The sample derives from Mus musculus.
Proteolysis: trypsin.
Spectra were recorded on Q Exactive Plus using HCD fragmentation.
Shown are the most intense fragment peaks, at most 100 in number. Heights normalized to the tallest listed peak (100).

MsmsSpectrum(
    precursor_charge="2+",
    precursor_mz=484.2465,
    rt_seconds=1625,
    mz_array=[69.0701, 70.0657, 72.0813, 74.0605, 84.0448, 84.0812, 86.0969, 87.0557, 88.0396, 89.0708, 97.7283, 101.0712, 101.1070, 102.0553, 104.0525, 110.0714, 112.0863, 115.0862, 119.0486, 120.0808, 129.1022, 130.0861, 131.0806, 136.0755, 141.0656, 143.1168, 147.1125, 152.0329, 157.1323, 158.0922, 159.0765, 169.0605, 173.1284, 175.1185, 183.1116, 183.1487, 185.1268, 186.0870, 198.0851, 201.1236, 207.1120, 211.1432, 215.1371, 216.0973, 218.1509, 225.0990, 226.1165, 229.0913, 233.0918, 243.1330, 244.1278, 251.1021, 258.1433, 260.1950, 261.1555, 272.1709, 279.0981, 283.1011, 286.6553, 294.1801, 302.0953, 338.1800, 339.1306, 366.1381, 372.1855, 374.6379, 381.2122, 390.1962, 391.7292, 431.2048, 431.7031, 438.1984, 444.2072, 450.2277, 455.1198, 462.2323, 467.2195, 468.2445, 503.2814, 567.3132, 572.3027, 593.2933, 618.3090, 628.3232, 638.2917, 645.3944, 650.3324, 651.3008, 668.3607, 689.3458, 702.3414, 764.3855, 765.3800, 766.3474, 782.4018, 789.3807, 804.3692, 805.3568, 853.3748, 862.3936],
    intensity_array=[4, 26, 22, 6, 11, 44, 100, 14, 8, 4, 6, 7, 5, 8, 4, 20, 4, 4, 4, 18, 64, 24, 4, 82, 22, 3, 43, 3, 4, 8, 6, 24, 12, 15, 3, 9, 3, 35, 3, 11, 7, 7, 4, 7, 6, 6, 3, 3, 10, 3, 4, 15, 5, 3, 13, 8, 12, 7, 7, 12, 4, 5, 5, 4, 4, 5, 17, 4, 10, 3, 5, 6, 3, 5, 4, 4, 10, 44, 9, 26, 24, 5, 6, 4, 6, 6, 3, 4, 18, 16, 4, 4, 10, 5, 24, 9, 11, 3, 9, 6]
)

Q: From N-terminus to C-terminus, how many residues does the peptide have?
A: The peptide has 9 residues.

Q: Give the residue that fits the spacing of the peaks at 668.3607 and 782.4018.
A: gap=114.0411; residue=asparagine (N); residue mass=114.0429

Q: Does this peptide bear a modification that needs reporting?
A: No, none.

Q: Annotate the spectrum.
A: 72.0813 V immonium | 74.0605 T immonium | 84.0812 K-NH3 immonium | 87.0557 N immonium | 101.1070 K immonium | 120.0808 F immonium | 129.1022 y1-H2O | 130.0861 y1-NH3 | 147.1125 y1 | 158.0922 a2 | 169.0605 b2-NH3 | 186.0870 b2 | 283.1011 b3-NH3 | 294.1801 y2 | 381.2122 y3 | 468.2445 y4 | 567.3132 y5 | 668.3607 y6 | 764.3855 y7-H2O | 765.3800 y7-NH3 | 782.4018 y7

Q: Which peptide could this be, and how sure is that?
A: ANNTVSSFK
Estimated confidence: secure